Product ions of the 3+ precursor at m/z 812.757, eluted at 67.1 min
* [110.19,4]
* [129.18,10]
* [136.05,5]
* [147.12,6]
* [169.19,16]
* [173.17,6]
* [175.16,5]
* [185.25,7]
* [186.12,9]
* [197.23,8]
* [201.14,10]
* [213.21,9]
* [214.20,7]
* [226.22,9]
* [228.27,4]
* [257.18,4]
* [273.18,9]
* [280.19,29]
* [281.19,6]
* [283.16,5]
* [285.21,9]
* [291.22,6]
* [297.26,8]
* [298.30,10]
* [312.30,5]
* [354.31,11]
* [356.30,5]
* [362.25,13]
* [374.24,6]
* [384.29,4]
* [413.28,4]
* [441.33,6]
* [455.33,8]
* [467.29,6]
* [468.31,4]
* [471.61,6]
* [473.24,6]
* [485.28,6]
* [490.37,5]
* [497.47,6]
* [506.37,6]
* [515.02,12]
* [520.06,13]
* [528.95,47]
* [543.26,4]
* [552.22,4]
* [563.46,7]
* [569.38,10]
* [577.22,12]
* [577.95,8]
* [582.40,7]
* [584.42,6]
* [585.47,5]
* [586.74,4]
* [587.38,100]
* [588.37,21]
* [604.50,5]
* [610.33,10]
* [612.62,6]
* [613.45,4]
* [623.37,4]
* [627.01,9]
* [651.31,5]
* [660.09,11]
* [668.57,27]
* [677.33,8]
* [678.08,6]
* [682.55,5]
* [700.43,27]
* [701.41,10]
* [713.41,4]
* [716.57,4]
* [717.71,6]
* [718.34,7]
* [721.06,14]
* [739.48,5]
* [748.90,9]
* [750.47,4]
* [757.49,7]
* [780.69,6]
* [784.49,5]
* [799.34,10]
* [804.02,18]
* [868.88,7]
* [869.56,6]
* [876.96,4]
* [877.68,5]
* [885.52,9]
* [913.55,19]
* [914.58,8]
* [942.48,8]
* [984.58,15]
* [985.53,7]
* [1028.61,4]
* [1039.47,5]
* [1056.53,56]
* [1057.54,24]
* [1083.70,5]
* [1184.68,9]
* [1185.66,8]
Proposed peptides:
  [+57.0215]-SQTVHFQGNPVTVANVIPQAGSK (60%)
Neutral mass: 2435.249 Da
Peaks accounted for: {"y1": 147.12, "y3": 291.22, "y4": 362.25, "y5": 490.37, "y6": 587.38, "y7": 700.43, "y9": 913.55, "y10": 984.58, "y11": 1083.70, "y12": 1184.68, "b2": 273.18, "b3": 374.24, "b5": 610.33, "b6": 757.49, "b7": 885.52, "b8": 942.48, "b9": 1056.53, "b9++": 528.95, "b10++": 577.22, "b11++": 627.01, "b12++": 677.33, "y1-H2O": 129.18, "y6-H2O": 569.38, "b9-NH3": 1039.47, "b12-H2O++": 668.57, "imm. H": 110.19, "y6 iso1": 588.37, "y7 iso1": 701.41, "y9 iso1": 914.58, "y10 iso1": 985.53, "b9 iso1": 1057.54, "y12 iso1": 1185.66}

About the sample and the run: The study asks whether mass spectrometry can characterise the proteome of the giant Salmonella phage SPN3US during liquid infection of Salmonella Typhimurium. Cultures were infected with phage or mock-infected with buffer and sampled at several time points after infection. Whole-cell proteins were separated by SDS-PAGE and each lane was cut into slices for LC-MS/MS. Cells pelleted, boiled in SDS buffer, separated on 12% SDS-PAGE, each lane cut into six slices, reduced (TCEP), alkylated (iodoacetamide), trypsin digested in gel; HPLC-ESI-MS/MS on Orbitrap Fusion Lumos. Recorded for this sample: organism: Salmonella enterica serovar Typhimurium; material: cells; medium: M9CA medium with glucose. Digestion enzyme: trypsin. Acquisition was done on Orbitrap Fusion Lumos. Low-resolution MS/MS; allow 0.5 m/z on fragment masses.